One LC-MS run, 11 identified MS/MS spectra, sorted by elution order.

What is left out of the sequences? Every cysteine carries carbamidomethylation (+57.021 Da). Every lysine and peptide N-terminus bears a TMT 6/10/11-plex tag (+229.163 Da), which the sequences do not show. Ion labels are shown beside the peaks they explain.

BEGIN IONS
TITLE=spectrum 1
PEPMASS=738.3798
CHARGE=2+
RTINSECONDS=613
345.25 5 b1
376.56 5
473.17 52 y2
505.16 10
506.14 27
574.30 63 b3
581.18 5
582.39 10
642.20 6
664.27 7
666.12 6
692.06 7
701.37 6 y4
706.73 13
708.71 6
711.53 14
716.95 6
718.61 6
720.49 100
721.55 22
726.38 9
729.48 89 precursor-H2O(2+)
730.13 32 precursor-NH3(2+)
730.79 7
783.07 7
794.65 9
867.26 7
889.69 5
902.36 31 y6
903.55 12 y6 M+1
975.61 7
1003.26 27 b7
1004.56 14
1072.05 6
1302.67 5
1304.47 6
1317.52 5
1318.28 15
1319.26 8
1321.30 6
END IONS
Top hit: DNDSNNNPK - 99%
Chemical formula: C54[13C]8H100N16[15N]2O23
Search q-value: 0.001

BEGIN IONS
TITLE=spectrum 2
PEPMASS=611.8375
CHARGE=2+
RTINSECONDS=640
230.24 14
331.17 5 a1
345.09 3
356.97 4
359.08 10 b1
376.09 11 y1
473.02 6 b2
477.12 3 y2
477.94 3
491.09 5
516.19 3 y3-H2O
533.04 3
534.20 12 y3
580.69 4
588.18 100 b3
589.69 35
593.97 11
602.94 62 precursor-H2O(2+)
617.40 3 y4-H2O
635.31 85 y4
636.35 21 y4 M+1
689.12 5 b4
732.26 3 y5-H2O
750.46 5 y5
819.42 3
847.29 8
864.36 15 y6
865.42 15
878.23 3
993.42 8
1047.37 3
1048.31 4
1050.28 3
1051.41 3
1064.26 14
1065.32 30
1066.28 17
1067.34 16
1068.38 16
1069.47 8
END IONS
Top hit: ENDTGTK - 99%
Chemical formula: C45[13C]8H89N11[15N]2O19
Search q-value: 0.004

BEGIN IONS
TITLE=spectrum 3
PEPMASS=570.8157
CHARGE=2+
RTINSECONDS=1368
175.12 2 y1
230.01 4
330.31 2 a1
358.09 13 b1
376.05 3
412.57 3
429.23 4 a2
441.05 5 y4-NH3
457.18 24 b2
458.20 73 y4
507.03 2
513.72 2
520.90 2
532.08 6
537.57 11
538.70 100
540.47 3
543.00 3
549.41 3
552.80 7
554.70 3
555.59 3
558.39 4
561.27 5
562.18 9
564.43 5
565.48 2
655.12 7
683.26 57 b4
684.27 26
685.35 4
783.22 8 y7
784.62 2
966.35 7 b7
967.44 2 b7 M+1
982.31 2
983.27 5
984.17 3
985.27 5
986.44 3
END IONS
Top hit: QVPEPGER - 95%
Chemical formula: C46[13C]4H82N13[15N]O16
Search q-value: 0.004

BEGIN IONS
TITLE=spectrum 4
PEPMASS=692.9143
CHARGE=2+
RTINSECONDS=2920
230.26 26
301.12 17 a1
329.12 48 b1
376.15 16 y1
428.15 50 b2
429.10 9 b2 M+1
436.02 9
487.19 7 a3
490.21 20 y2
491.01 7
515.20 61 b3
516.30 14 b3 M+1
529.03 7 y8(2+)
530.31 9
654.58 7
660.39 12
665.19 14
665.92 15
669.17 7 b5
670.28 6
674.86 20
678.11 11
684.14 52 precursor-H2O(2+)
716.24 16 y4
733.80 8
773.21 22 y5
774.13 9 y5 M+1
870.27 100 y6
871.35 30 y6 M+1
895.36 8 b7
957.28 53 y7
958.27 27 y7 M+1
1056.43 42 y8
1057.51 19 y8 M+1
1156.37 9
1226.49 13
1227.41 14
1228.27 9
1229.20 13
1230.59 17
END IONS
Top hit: VVSPGPENK - 99%
Chemical formula: C56[13C]8H107N13[15N]2O18
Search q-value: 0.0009

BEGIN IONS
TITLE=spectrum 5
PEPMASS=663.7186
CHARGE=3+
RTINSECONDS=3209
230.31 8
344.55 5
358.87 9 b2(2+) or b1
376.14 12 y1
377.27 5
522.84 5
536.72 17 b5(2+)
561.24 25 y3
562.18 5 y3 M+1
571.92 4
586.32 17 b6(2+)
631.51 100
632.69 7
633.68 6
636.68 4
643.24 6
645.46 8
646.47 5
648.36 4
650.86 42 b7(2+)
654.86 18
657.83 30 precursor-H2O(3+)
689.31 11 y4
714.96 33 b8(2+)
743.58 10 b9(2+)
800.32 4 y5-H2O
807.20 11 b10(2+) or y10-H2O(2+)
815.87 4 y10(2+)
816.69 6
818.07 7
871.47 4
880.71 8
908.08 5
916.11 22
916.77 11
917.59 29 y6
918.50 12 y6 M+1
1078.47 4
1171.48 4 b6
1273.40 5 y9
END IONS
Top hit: EKPVCVEQGQK - 99%
Chemical formula: C78[13C]12H152N19[15N]3O25S
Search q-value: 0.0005

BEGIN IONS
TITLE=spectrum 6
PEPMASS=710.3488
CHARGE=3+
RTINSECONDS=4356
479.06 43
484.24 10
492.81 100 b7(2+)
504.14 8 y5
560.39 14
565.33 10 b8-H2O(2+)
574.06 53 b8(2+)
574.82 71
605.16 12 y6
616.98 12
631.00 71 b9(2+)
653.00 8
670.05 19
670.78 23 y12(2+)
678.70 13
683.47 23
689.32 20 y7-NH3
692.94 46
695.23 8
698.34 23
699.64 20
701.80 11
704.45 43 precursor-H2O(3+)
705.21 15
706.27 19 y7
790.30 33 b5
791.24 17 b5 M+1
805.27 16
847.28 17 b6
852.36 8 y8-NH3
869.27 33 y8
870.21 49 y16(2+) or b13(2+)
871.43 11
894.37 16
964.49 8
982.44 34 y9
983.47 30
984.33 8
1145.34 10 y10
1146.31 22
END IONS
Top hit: CLTADGHYLYTTNSAGR - 99%
Chemical formula: C88[13C]4H142N25[15N]O30S
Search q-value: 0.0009

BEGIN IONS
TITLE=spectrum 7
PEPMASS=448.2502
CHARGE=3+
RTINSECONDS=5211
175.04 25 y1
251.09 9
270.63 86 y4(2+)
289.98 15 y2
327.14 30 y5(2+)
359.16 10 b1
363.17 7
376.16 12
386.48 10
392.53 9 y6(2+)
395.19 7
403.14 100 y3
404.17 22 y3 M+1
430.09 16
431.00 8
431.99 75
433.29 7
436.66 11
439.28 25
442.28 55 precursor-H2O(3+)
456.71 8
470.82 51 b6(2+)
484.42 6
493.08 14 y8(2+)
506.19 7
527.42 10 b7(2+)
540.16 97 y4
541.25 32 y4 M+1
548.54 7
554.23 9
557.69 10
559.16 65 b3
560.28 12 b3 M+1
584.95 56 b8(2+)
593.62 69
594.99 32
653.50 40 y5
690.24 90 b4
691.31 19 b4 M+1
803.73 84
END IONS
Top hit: ESLMLHLDR - 99%
Chemical formula: C55[13C]4H100N15[15N]O17S
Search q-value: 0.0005

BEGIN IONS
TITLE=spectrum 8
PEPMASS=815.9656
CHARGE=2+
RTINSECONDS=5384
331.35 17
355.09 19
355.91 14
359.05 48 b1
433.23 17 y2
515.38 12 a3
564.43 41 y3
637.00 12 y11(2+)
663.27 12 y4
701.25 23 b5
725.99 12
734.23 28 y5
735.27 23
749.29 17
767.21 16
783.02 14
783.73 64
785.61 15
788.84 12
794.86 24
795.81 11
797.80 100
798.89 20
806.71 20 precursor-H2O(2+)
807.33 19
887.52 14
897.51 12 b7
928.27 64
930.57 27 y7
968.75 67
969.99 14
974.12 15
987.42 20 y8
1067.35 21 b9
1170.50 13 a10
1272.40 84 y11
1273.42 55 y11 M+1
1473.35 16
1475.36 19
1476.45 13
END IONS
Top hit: EPSTGPVAVMGK - 99%
Chemical formula: C66[13C]8H125N15[15N]2O21S
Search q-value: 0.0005

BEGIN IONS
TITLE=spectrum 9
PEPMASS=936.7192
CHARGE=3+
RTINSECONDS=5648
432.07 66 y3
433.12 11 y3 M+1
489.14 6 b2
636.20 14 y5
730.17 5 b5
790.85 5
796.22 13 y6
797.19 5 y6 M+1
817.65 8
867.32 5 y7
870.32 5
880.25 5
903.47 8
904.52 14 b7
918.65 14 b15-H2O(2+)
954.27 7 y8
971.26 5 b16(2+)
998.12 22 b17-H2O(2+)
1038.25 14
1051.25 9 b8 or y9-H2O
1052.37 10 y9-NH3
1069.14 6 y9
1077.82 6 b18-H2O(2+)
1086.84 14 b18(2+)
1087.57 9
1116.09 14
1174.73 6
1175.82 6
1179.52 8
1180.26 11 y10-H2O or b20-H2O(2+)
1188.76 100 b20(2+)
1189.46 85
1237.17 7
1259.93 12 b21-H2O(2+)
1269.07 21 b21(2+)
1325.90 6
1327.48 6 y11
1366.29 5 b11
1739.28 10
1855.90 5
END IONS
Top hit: VCGPSSSFGEEDEEDSACGFCPR - 99%
Chemical formula: C111[13C]4H171N30[15N]O45S3
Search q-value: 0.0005

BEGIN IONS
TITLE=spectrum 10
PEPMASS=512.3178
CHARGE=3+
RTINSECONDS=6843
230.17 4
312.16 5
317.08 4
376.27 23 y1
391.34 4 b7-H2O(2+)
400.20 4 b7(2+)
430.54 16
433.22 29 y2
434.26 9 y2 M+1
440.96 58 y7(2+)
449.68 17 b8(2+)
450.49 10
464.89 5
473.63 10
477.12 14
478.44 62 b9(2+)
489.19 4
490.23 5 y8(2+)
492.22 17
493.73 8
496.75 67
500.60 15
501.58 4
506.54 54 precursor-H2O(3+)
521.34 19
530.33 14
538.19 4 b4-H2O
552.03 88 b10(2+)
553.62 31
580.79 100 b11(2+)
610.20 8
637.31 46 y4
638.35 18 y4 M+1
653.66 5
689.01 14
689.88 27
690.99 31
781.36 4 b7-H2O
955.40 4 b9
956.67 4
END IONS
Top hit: GAVVVGSVGFGK - 99%
Chemical formula: C65[13C]8H121N15[15N]2O18
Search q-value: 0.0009

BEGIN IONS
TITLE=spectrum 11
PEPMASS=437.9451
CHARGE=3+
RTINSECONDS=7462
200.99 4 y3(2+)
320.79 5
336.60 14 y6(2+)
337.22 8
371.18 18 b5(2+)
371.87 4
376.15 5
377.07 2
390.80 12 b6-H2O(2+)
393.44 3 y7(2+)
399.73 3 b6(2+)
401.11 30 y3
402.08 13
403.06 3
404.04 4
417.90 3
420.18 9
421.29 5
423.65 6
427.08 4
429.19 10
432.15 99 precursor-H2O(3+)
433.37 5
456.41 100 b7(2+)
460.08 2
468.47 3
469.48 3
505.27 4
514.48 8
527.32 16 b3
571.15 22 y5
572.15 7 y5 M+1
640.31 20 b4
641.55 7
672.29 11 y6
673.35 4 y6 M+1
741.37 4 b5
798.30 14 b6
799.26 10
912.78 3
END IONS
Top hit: ALLITGIPER - 99%
Chemical formula: C57[13C]4H107N14[15N]O16
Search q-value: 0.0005

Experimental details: Species listed for the study: Homo sapiens and Mus musculus. Urea lysis, reduction/alkylation, methanol-chloroform precipitation, LysC/trypsin digestion, TMT10-plex labelling, basic-pH reversed-phase fractionation (12 fractions), nanoLC C18 with SPS-MS3 on an Orbitrap Fusion. Cleaved with trypsin. Spectra were acquired by CID fragmentation. Fragment tolerance: 0.5 m/z.